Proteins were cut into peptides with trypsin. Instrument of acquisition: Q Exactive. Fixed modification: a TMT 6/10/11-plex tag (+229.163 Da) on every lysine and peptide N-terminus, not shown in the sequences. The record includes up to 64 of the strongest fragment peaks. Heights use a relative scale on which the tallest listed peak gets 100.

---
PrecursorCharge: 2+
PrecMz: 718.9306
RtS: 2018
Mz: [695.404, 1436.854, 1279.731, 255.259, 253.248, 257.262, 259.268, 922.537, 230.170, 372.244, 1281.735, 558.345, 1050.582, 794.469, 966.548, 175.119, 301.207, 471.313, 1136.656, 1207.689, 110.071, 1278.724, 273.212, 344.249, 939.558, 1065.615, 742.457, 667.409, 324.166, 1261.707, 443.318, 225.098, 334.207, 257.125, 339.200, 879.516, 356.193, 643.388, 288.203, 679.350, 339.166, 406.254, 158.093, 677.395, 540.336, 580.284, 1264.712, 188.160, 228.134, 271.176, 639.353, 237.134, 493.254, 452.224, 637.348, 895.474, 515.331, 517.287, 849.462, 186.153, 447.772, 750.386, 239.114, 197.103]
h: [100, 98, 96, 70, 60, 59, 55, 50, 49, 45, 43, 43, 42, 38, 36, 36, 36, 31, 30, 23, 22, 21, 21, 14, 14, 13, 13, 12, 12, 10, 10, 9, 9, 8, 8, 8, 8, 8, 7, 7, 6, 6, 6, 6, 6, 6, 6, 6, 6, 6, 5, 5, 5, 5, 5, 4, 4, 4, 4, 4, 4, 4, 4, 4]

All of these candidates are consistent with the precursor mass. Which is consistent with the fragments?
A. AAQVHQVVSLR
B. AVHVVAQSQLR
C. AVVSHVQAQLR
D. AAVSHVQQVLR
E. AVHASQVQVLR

Option: D; peptide: AAVSHVQQVLR. How many b and y ions does each candidate match? 6 for A, 4 for B, 4 for C, 17 for D and 9 for E.

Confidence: 99%
Peak assignments: immonium H at 110.071, y1-NH3 at 158.093, y1 at 175.119, internal SH-CO at 197.103, internal SH at 225.098, internal VQ at 228.134, whole tag at 230.170, internal HV at 237.134, internal QQ at 257.125, y2-NH3 at 271.176, a1 at 273.212, y2 at 288.203, b1 at 301.207, internal VSH at 324.166, b5-H2O++ at 339.200, a2 at 344.249, internal VQQ at 356.193, b2 at 372.244, a3 at 443.318, internal SHVQ at 452.224, b3 at 471.313, internal HVQQ at 493.254, y4 at 515.331, b8-NH3++ at 517.287, b4-H2O at 540.336, b4 at 558.345, y5 at 643.388, a5 at 667.409, b5-H2O at 677.395, b5 at 695.404, y6 at 742.457, b6 at 794.469, y7 at 879.516, b7 at 922.537, y8 at 966.548, b8 at 1050.582, y9 at 1065.615, y10 at 1136.656, precursor at 1436.854